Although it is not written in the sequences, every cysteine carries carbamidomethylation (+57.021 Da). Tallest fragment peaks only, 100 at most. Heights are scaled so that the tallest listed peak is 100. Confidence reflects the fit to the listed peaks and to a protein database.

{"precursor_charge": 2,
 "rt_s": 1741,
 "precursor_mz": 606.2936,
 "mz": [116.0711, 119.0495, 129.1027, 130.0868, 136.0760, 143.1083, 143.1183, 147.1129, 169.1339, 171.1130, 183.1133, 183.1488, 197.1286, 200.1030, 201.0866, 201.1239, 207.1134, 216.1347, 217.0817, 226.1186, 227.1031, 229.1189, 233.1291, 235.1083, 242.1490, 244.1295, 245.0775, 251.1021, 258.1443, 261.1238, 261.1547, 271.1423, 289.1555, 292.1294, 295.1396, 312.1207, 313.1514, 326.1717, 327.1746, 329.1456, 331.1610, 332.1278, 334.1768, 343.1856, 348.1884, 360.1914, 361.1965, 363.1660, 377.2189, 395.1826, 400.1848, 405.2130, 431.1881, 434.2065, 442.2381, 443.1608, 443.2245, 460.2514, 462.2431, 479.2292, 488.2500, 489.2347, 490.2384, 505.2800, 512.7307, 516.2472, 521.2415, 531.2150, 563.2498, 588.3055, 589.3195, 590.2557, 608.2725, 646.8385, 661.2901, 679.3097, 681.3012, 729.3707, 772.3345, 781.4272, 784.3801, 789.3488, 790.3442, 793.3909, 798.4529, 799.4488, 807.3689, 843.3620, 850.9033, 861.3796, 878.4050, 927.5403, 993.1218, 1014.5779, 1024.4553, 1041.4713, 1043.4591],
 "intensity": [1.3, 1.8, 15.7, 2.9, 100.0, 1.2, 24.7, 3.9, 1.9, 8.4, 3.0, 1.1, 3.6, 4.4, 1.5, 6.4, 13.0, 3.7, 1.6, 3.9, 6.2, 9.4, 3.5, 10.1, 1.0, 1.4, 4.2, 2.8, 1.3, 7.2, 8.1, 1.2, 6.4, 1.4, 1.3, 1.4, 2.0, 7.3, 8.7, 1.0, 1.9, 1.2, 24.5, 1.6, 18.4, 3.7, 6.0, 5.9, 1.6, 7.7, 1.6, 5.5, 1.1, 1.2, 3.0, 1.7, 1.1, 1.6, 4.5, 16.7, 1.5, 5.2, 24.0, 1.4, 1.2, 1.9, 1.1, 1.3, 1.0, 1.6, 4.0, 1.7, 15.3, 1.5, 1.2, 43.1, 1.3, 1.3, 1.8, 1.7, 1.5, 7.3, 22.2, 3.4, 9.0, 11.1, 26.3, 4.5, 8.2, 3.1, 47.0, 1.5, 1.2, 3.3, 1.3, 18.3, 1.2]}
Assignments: {"y1 +K": 147.1129, "y2 +N": 261.1547, "y3 +S": 348.1884, "y4 +M": 479.2292, "y5 +E": 608.2725, "y6 +A": 679.3097, "y7 +Q": 807.3689, "y8 +A": 878.4050, "y9 +Y": 1041.4713, "y9++": 521.2415, "b2 +GL": 171.1130, "b3 +Y": 334.1768, "b4 +A": 405.2130, "y1-H2O": 129.1027, "y1-NH3": 130.0868, "y2-NH3": 244.1295, "y3-NH3": 331.1610, "y5-H2O": 590.2557, "y7-NH3": 790.3442, "y7-H2O++": 395.1826, "y8-NH3": 861.3796, "b5-NH3": 516.2472, "a2": 143.1183, "a4": 377.2189, "int. AQ": 200.1030, "int. AE": 201.0866, "int. YA-CO": 207.1134, "int. YA": 235.1083, "int. AQA": 271.1423, "int. QAE": 329.1456, "int. AEM": 332.1278, "int. YAQ": 363.1660, "int. AQAE": 400.1848, "int. YAQA": 434.2065, "immonium Y": 136.0760}
First choice: GLYAQAEMSNK
Confidence: 0.99
Chemical formula: C51H82N14O18S
Monoisotopic mass: 1210.5652 Da
Precursor error: +6.1 ppm
Share of listed intensity explained: 68%
Bond coverage: 9 of 10
Order not fixed by the main ion series: G1-L2

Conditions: Sample organism: Homo sapiens. The peptide ions were fragmented by HCD.